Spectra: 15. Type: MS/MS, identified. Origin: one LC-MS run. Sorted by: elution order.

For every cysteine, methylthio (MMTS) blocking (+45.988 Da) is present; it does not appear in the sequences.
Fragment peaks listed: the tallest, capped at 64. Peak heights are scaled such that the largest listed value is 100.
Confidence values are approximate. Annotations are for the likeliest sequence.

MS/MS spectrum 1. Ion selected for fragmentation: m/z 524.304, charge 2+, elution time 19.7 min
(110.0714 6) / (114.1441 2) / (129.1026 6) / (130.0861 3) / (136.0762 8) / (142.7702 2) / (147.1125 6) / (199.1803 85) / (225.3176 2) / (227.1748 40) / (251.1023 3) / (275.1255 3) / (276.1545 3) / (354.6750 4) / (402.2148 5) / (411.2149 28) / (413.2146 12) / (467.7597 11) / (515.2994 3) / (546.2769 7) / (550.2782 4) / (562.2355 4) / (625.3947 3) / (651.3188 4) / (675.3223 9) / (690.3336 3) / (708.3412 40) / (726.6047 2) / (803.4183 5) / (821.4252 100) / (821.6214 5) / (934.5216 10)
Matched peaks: [(147.11, "y1+ +K"), (276.15, "y2+ +E"), (413.21, "y3+ +H"), (550.28, "y4+ +H"), (651.32, "y5+ +T"), (708.34, "y6+ +G"), (354.68, "y6++"), (821.43, "y7+ +L"), (411.21, "y7++"), (467.76, "y8++ +I"), (227.17, "b2+ +II"), (129.10, "y1-H2O+"), (130.09, "y1-NH3+"), (690.33, "y6-H2O+"), (803.42, "y7-H2O+"), (402.21, "y7-H2O++"), (199.18, "a2+"), (515.30, "prec-H2O++"), (275.13, "internal HH"), (110.07, "imm(H)")]
Call: IILGTHHEK
How sure: 99%

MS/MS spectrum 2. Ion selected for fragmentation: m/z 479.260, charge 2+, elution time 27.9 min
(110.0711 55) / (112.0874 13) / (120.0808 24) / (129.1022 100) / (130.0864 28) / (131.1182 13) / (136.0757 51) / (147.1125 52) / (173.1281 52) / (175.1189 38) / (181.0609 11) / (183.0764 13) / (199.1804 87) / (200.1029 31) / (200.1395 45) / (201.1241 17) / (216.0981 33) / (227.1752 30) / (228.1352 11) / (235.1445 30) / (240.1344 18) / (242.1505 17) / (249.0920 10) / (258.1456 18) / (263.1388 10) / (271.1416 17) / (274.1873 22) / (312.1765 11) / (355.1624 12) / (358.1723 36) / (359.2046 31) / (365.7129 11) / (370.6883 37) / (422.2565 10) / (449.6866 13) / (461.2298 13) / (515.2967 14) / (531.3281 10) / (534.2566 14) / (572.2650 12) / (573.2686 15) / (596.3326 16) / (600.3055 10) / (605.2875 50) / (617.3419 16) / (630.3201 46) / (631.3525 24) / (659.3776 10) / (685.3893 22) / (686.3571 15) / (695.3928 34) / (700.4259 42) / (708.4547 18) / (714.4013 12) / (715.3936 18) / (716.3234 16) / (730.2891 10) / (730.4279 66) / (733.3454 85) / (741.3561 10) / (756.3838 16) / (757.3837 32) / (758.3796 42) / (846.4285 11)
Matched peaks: [(175.12, "y1+ +R"), (359.20, "y3+ +PS"), (758.38, "y7+"), (200.14, "b2+ +KA"), (271.14, "y5-NH3++"), (741.36, "y7-NH3+"), (370.69, "y7-H2O++"), (112.09, "imm(R-NH3)")]
Call: KAAEAQPSR
How sure: 85%
Other candidates: something unlisted (15%)

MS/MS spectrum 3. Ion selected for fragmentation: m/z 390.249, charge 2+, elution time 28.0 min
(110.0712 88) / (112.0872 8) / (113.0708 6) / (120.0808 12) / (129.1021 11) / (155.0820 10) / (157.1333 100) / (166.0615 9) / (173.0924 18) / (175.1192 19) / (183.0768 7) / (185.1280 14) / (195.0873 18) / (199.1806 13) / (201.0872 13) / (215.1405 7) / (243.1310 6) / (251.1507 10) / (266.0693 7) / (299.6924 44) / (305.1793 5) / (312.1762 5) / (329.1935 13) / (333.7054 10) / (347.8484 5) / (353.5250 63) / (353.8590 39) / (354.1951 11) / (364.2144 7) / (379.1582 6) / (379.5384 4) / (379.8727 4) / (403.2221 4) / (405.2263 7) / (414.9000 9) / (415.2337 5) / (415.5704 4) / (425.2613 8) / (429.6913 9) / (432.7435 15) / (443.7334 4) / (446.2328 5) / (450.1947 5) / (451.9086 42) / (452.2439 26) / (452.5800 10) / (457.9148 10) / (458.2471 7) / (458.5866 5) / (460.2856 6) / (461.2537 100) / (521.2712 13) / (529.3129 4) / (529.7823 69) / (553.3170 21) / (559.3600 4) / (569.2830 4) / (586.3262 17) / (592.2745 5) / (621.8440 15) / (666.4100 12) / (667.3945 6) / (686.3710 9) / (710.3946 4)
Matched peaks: [(175.12, "y1+ +R"), (312.18, "y2+ +H"), (425.26, "y3+ +L"), (553.32, "y5+ +AG"), (666.41, "y6+ +L"), (333.71, "y6++"), (199.18, "a2+"), (110.07, "imm(H)"), (112.09, "imm(R-NH3)")]
Call: ILAGLHR
How sure: 95%

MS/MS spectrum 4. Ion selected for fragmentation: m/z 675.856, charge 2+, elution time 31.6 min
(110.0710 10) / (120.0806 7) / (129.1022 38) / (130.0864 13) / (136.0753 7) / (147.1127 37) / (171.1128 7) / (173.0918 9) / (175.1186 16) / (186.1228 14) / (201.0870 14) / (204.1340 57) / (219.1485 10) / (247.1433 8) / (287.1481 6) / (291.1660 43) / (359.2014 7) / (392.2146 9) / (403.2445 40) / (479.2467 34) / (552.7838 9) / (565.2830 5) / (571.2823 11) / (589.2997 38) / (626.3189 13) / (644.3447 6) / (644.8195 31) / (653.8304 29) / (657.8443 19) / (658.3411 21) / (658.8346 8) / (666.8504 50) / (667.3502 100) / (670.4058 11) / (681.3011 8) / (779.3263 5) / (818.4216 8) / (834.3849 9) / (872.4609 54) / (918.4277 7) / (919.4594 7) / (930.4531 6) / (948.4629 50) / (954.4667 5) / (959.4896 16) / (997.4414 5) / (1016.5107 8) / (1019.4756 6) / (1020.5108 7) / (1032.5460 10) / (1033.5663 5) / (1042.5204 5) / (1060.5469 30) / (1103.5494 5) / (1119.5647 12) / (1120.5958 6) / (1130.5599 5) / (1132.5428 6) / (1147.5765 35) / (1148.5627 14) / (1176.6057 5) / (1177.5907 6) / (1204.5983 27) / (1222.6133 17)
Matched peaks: [(147.11, "y1+ +K"), (204.13, "y2+ +G"), (291.17, "y3+ +S"), (392.21, "y4+ +T"), (479.25, "y5+ +S"), (681.30, "y7+ +SD"), (948.46, "y10+ +PGL"), (552.78, "y11++ +R"), (626.32, "y12++ +F"), (247.14, "b2+ +VF"), (403.24, "b3+ +R"), (670.41, "b6+ +PGL"), (872.46, "b8+ +SD"), (959.49, "b9+ +S"), (1060.55, "b10+ +T"), (1147.58, "b11+ +S"), (1204.60, "b12+ +G"), (129.10, "y1-H2O+"), (130.09, "y1-NH3+"), (186.12, "y2-H2O+"), (834.38, "y9-NH3+"), (930.45, "y10-H2O+"), (1042.52, "b10-H2O+"), (1130.56, "b11-NH3+"), (565.28, "b11-H2O++"), (219.15, "a2+"), (1032.55, "a10+"), (1176.61, "a12+"), (666.85, "prec-H2O++"), (667.35, "prec-NH3++"), (171.11, "internal GL"), (120.08, "imm(F)")]
Call: VFRPGLSDSTSGK
How sure: 99%

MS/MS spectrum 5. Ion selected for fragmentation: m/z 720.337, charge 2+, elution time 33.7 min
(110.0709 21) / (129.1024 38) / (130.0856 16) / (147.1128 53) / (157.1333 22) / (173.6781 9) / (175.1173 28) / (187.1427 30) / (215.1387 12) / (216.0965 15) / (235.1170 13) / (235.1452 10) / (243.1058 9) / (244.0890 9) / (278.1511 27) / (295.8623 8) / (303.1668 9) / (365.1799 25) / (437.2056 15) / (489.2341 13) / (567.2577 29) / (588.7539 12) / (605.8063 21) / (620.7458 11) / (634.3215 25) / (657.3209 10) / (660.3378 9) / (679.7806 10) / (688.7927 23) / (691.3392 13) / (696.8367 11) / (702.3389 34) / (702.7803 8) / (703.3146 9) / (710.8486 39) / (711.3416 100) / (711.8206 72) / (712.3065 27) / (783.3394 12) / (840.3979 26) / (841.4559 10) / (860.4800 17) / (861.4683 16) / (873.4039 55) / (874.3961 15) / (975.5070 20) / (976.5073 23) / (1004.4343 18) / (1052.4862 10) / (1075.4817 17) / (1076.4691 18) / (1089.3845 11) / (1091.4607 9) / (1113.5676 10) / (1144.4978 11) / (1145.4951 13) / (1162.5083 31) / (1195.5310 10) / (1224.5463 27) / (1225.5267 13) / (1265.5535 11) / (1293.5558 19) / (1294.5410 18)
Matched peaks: [(147.11, "y1+ +K"), (278.15, "y2+ +M"), (365.18, "y3+ +S"), (567.26, "y5+ +MA"), (783.34, "y7+ +TD"), (657.32, "b6+"), (873.40, "b8+ +TD"), (437.21, "b8++"), (1004.43, "b9+ +M"), (1075.48, "b10+ +A"), (1162.51, "b11+ +S"), (1293.56, "b12+ +M"), (129.10, "y1-H2O+"), (130.09, "y1-NH3+"), (1265.55, "y12-H2O+"), (1144.50, "b11-H2O+"), (1145.50, "b11-NH3+"), (711.34, "prec-H2O++"), (711.82, "prec-NH3++")]
Call: RDQGTVTDMASMK
How sure: 99%

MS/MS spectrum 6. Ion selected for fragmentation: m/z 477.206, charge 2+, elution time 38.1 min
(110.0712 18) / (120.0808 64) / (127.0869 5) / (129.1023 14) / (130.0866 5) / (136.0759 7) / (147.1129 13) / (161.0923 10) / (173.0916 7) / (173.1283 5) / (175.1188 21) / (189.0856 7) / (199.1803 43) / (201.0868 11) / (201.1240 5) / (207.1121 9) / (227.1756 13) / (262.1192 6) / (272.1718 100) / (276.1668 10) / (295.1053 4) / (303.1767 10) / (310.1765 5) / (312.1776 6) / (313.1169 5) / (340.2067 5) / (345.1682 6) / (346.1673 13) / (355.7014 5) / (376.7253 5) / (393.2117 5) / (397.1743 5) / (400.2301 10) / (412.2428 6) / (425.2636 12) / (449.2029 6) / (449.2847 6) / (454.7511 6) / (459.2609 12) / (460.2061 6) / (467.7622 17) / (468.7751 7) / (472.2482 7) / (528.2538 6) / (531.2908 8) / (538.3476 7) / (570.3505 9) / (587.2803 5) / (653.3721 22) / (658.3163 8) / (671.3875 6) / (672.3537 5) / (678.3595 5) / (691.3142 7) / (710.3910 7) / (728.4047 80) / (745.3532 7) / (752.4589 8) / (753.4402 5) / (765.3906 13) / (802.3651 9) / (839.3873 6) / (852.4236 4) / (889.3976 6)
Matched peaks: [(147.11, "y1+ +K"), (310.18, "y2+ +Y"), (313.12, "b3+ +[Gln->pyro-Glu]-QSN"), (129.10, "y1-H2O+"), (130.09, "y1-NH3+"), (295.11, "b3-H2O+"), (136.08, "imm(Y)")]
Call: [Gln->pyro-Glu]-QSNAMEYK
How sure: 90%
Apparently also in the isolation window: TSSFLDQR [z=2] - y1+ 175.12, b2+ 189.09, y2+ 303.18, y4+ 531.29, y5+ 678.36, y6+ 765.39, y7+ 852.42

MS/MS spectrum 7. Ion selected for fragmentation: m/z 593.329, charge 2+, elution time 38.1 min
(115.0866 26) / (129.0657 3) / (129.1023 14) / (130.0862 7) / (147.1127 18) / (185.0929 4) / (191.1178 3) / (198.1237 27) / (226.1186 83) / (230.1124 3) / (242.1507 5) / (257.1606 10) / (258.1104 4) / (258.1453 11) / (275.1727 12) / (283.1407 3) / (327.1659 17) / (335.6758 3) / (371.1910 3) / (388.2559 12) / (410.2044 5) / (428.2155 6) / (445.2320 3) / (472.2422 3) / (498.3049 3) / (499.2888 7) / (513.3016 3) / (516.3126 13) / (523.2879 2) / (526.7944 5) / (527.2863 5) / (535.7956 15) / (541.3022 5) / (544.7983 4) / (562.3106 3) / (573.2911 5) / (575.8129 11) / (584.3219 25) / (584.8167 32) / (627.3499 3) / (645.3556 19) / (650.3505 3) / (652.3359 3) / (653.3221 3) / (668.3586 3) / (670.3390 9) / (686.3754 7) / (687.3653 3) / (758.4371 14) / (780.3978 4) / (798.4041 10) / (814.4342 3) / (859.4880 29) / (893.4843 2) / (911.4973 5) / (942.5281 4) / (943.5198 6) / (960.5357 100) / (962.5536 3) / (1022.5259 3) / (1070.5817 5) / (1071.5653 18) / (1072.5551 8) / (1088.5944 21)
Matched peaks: [(147.11, "y1+ +K"), (275.17, "y2+ +Q"), (388.26, "y3+ +L"), (516.31, "y4+ +Q"), (645.36, "y5+ +E"), (758.44, "y6+ +L"), (859.49, "y7+ +T"), (960.54, "y8+ +T"), (1088.59, "y9+ +Q"), (544.80, "y9++"), (226.12, "b2+ +PQ"), (327.17, "b3+ +T"), (428.22, "b4+ +T"), (541.30, "b5+ +L"), (670.34, "b6+ +E"), (798.40, "b7+ +Q"), (129.10, "y1-H2O+"), (130.09, "y1-NH3+"), (257.16, "y2-H2O+"), (258.15, "y2-NH3+"), (498.30, "y4-H2O+"), (499.29, "y4-NH3+"), (627.35, "y5-H2O+"), (942.53, "y8-H2O+"), (943.52, "y8-NH3+"), (1070.58, "y9-H2O+"), (1071.57, "y9-NH3+"), (535.80, "y9-H2O++"), (410.20, "b4-H2O+"), (523.29, "b5-H2O+"), (652.34, "b6-H2O+"), (653.32, "b6-NH3+"), (780.40, "b7-H2O+"), (893.48, "b8-H2O+"), (1022.53, "b9-NH3+"), (198.12, "a2+"), (513.30, "a5+"), (584.32, "prec-H2O++"), (584.82, "prec-NH3++"), (230.11, "internal QT"), (242.15, "internal QL"), (258.11, "internal EQ"), (371.19, "internal LEQ"), (445.23, "internal TTLE"), (472.24, "internal TLEQ")]
Call: PQTTLEQLQK
How sure: 90%

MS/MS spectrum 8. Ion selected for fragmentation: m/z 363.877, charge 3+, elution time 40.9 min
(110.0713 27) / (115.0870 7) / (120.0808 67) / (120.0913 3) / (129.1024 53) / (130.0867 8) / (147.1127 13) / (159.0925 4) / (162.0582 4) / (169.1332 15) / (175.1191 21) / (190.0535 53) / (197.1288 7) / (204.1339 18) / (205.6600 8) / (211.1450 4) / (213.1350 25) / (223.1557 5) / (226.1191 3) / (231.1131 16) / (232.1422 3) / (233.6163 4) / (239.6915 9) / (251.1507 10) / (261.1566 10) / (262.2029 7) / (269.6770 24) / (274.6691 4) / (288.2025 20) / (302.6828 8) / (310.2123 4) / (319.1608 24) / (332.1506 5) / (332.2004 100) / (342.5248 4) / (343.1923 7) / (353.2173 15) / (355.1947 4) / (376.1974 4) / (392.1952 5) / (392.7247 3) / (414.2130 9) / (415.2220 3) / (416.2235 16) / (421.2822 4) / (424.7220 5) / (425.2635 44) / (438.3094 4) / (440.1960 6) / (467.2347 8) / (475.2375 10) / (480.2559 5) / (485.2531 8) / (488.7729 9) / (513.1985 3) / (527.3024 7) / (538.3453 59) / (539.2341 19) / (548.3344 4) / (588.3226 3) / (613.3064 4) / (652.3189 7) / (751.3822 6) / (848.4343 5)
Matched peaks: [(147.11, "y1+ +K"), (261.16, "y2+ +N"), (392.20, "y3+ +M"), (539.23, "y4+ +M[Oxidation]"), (652.32, "y5+ +L"), (751.38, "y6+ +V"), (376.20, "y6++"), (848.43, "y7+ +P"), (424.72, "y7++"), (488.77, "y8++ +K"), (438.31, "b4+"), (129.10, "y1-H2O+"), (130.09, "y1-NH3+"), (475.24, "y4-CH4SO+"), (588.32, "y5-CH4SO+"), (392.72, "y7-CH4SO++"), (480.26, "y8-NH3++"), (421.28, "b4-NH3+"), (211.15, "b4-NH3++")]
Call: IKPVLM[Oxidation]MNK
How sure: 90%

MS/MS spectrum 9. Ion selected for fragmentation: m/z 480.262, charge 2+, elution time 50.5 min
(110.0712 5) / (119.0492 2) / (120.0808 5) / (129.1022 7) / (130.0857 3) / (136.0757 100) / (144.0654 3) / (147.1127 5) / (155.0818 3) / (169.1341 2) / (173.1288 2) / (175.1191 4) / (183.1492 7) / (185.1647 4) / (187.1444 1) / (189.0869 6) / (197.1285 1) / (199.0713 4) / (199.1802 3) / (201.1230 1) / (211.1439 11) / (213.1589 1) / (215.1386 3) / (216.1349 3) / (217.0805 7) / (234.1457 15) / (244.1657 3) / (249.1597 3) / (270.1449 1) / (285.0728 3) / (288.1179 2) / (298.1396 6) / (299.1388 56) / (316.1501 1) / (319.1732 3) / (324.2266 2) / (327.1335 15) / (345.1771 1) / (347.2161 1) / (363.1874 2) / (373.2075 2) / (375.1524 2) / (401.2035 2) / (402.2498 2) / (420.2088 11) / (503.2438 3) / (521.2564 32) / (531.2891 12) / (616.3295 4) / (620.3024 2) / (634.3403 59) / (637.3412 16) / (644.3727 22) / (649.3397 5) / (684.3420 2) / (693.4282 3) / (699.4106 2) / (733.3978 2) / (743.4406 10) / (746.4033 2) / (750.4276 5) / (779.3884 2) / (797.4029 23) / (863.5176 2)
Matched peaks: [(175.12, "y1+ +R"), (402.25, "y3+ +NL"), (531.29, "y4+ +E"), (644.37, "y5+ +I"), (743.44, "y6+ +V"), (217.08, "b2+ +DT"), (316.15, "b3+ +V"), (199.07, "b2-H2O+"), (298.14, "b3-H2O+"), (189.09, "a2+")]
Call: DTVIENLR
How sure: 90%

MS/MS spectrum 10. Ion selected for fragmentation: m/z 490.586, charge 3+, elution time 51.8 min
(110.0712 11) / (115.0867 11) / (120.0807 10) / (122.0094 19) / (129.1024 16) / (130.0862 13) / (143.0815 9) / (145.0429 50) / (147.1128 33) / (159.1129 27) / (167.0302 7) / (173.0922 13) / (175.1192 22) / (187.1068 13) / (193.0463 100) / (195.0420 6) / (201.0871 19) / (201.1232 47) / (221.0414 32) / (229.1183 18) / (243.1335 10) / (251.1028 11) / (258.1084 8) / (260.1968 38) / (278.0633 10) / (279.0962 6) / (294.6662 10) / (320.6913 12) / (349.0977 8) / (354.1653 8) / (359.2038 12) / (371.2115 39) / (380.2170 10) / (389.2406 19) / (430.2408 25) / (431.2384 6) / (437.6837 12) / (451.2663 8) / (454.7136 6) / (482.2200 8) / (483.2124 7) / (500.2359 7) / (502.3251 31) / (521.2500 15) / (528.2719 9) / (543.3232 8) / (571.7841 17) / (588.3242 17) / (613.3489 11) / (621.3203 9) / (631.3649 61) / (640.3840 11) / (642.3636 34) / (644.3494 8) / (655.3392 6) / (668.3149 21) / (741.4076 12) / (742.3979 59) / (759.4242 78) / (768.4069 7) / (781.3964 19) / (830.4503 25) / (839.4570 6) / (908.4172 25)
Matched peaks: [(147.11, "y1+ +K"), (655.34, "y5+"), (768.41, "y6+ +L"), (839.46, "y7+ +A"), (528.27, "y9++ +SE"), (571.78, "y10++ +S"), (621.32, "y11++ +V"), (229.12, "b2+ +DL"), (129.10, "y1-H2O+"), (130.09, "y1-NH3+"), (201.12, "a2+"), (110.07, "imm(H)"), (120.08, "imm(F)")]
Call: DLVSSEALFHSHK
How sure: 90%

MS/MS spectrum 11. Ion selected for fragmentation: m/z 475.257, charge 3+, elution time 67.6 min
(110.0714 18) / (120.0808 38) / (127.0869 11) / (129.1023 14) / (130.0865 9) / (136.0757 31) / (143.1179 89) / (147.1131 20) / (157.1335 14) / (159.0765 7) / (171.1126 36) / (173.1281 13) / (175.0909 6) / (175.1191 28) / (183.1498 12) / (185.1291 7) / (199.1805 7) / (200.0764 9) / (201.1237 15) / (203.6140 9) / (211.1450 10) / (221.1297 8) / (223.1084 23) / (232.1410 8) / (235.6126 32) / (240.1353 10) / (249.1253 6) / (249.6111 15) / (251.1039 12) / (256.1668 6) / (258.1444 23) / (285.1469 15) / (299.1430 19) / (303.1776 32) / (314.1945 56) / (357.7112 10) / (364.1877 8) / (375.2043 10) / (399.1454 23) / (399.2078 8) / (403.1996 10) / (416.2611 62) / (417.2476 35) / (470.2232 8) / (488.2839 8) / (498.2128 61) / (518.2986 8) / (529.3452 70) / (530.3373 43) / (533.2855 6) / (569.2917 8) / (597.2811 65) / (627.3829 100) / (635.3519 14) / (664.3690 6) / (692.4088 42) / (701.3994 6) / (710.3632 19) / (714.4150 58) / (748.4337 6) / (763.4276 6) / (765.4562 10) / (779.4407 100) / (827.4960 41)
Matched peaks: [(175.12, "y1+ +R"), (417.25, "y3+ +LE"), (627.38, "y5+ +PI"), (314.19, "y5++"), (714.42, "y6+ +S"), (357.71, "y6++"), (827.50, "y7+ +I"), (399.15, "b3+ +HNM[Oxidation]"), (200.08, "b3++"), (498.21, "b4+ +V"), (249.61, "b4++"), (597.28, "b5+ +V"), (299.14, "b5++"), (710.36, "b6+ +I"), (399.21, "b7++ +S"), (635.35, "y11-NH3++"), (533.29, "b5-CH4SO+"), (173.13, "internal IS-CO"), (183.15, "internal PI-CO"), (201.12, "internal IS"), (211.15, "internal PI"), (110.07, "imm(H)")]
Call: HNM[Oxidation]VVISPILER
How sure: 90%
Apparently also in the isolation window: GLSYLLAGR [z=2] - b2+ 171.11, y2+ 232.14, b3+ 258.14, y3+ 303.18, y4+ 416.26, y5+ 529.35, y6+ 692.41, y7+ 779.44

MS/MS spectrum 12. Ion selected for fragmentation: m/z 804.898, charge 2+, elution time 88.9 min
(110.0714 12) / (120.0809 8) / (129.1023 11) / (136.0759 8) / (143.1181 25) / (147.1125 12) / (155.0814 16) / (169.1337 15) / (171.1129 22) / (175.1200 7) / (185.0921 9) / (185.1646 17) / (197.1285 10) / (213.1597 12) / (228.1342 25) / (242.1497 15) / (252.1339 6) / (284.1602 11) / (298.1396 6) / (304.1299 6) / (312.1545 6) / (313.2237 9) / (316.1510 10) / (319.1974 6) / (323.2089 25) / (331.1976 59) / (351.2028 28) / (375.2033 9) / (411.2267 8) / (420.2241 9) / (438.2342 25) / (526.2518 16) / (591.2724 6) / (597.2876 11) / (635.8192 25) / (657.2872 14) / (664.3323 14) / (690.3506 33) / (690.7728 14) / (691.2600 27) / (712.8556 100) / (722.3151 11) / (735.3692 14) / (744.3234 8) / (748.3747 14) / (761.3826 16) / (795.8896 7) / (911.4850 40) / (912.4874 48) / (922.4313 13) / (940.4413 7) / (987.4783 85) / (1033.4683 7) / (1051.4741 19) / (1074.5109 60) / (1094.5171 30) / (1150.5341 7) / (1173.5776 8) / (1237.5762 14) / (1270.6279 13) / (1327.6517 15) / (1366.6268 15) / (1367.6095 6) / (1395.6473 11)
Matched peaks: [(147.11, "y1+ +K"), (331.20, "y3+ +PS"), (690.35, "y6+ +PFD"), (761.38, "y7+ +A"), (987.48, "y9+ +PE"), (1074.51, "y10+ +S"), (1173.58, "y11+ +V"), (1270.63, "y12+ +P"), (635.82, "y12++"), (1327.65, "y13+ +G"), (664.33, "y13++"), (712.86, "y14++ +P"), (748.37, "y15++ +A"), (185.09, "b2+ +[Acetyl]-AA"), (129.10, "y1-H2O+"), (795.89, "prec-H2O++"), (155.08, "internal PG"), (169.13, "internal PV-CO"), (197.13, "internal PV"), (252.13, "internal PGP"), (284.16, "internal PVS"), (298.14, "internal PEA"), (351.20, "internal PGPV"), (438.23, "internal PGPVS"), (657.29, "internal PEAPFD"), (120.08, "imm(F)")]
Call: [Acetyl]-AAPGPVSPEAPFDPSK
How sure: 99%

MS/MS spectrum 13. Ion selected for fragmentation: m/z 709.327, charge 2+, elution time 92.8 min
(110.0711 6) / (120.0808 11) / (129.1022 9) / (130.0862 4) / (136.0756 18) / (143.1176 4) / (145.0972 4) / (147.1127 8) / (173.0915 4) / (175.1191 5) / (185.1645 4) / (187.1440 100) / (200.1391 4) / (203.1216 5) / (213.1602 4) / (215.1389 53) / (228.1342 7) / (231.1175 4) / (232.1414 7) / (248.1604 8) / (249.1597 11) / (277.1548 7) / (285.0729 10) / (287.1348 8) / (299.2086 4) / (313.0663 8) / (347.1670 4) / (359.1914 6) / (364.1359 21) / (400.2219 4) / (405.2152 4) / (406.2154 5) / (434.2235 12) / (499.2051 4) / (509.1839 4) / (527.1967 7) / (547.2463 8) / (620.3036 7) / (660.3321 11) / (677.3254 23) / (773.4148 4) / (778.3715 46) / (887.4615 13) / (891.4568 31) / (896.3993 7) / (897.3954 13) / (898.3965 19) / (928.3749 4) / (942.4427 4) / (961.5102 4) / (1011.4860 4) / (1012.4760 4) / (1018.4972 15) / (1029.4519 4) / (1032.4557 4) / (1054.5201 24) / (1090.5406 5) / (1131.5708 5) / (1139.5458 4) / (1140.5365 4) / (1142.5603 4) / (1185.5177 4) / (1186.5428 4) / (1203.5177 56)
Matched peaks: [(147.11, "y1+ +K"), (248.16, "y2+ +T"), (434.22, "y4+ +GE"), (620.30, "y5+ +W"), (677.33, "y6+ +G"), (778.37, "y7+ +T"), (891.46, "y8+ +I"), (1054.52, "y9+ +Y"), (1203.52, "y10+ +C"), (215.14, "b2+ +TL"), (364.14, "b3+ +C"), (527.20, "b4+ +Y"), (129.10, "y1-H2O+"), (130.09, "y1-NH3+"), (359.19, "y3-H2O+"), (509.18, "b4-H2O+"), (187.14, "a2+"), (499.21, "a4+"), (249.16, "internal YI-CO"), (277.15, "internal YI"), (285.07, "internal CY-CO"), (313.07, "internal CY"), (136.08, "imm(Y)")]
Call: TLCYITGWGETK
How sure: 99%

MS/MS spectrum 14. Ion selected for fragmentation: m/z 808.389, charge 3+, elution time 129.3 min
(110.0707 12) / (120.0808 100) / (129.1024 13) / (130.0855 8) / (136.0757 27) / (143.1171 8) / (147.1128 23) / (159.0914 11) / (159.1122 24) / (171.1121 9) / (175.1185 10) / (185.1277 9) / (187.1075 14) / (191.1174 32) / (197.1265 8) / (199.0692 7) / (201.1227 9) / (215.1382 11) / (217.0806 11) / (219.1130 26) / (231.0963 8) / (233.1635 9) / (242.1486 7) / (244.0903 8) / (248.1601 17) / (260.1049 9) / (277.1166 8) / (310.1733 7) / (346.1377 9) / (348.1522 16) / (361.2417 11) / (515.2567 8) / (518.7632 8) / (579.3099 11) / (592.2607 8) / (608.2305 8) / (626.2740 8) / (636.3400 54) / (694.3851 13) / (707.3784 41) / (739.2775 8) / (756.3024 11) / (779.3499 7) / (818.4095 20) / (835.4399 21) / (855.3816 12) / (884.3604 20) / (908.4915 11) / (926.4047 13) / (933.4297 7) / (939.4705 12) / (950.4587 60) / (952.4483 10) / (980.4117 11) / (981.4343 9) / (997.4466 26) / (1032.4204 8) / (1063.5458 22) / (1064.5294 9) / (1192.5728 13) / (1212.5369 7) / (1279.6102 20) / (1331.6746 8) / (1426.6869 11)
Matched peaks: [(147.11, "y1+ +K"), (248.16, "y2+ +T"), (361.24, "y3+ +L"), (579.31, "y5+ +SM"), (636.34, "y6+ +G"), (707.38, "y7+ +A"), (835.44, "y8+ +Q"), (950.46, "y9+ +D"), (1063.55, "y10+ +L"), (1192.57, "y11+ +E"), (1279.61, "y12+ +S"), (1426.69, "y13+ +F"), (219.11, "b2+ +AF"), (348.15, "b3+ +E"), (756.30, "b6+ +YNM"), (884.36, "b7+ +Q"), (997.45, "b8+ +I"), (129.10, "y1-H2O+"), (130.09, "y1-NH3+"), (818.41, "y8-NH3+"), (933.43, "y9-NH3+"), (608.23, "b5-NH3+"), (739.28, "b6-NH3+"), (980.41, "b8-NH3+"), (191.12, "a2+"), (197.13, "internal LT-H2O"), (199.07, "internal SE-H2O"), (215.14, "internal LT"), (217.08, "internal SE"), (242.15, "internal QI"), (244.09, "internal DQ"), (260.10, "internal MQ"), (277.12, "internal FE"), (120.08, "imm(F)"), (136.08, "imm(Y)")]
Call: AFEYNMQIFSELDQAGSMLTK
How sure: 90%

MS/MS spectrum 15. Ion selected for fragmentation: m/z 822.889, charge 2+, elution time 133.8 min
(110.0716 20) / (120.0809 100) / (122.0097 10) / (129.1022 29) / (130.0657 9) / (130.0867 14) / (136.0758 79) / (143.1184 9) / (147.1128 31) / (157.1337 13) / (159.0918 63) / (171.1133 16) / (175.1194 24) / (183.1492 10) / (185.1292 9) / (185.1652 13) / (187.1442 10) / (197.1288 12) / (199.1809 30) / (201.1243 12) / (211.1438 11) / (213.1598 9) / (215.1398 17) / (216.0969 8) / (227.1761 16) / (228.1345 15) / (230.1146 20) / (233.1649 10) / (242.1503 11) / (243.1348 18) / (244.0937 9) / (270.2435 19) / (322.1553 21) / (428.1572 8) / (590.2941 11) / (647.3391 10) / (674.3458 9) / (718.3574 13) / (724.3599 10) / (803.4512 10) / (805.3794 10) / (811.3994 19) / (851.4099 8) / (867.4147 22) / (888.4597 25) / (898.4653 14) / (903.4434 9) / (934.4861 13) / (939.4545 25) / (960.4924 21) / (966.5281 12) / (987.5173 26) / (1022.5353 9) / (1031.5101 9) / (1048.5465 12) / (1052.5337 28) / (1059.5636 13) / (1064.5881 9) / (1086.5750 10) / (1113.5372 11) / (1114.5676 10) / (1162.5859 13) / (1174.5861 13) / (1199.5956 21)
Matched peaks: [(147.11, "y1+ +K"), (724.36, "y6+"), (811.40, "y7+ +S"), (939.45, "y8+ +Q"), (1052.53, "y9+ +I"), (1199.60, "y10+ +F"), (129.10, "y1-H2O+"), (130.09, "y1-NH3+"), (428.16, "b4-H2O+"), (120.08, "imm(F)"), (159.09, "imm(W)")]
Call: DGSWFIQSLCAMLK
How sure: 90%

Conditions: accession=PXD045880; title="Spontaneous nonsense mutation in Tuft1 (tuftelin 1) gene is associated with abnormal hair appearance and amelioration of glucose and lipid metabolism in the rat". Species of origin: Rattus norvegicus. Sample conditions: strain: BXH6 recombinant inbred; material: liver; genotype: wild type. Proteins were proteolysed with trypsin. The peptide ions were fragmented by HCD; the mass spectrometer was Orbitrap Exploris 480.